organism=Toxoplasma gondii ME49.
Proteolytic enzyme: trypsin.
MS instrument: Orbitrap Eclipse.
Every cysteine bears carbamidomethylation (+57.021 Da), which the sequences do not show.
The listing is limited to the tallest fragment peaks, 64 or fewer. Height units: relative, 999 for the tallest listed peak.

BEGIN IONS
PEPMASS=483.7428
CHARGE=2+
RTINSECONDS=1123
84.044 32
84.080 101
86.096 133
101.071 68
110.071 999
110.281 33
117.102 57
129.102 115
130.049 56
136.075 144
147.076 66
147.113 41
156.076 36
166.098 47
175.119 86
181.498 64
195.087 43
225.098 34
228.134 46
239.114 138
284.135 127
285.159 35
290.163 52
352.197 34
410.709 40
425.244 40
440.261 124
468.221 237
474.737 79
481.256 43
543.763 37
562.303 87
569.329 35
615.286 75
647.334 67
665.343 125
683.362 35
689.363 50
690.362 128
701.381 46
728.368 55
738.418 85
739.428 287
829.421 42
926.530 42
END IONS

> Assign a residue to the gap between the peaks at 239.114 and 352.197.
Spacing 113.083 -> leucine or isoleucine (L/I), residue mass 113.084.

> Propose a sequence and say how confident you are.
{"HTLFPSHQ": "99%"}

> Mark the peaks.
147.076 -> y1, 284.135 -> y2, 468.221 -> y4, 615.286 -> y5, 728.368 -> y6, 829.421 -> y7, 239.114 -> b2, 352.197 -> b3, 410.709 -> b7²⁺, 130.049 -> y1-NH3, 481.256 -> b4-H2O, 665.343 -> b6-H2O, 474.737 -> precursor-H2O²⁺, 225.098 -> SH internal, 84.044 -> imm. Q-NH3, 86.096 -> imm. L/I, 101.071 -> imm. Q, 110.071 -> imm. H

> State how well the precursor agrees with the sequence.
Taking 483.7432 as the calculated m/z, the error equals -0.9 ppm.

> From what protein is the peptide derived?
Vacuolar atp synthase subunit e, putative (TGME49_305290, S8EVC9), residues 338 to 345.

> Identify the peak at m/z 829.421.
The signal at m/z 829.421 corresponds to y7, namely the last 7 residues (TLFPSHQ), charge 1+.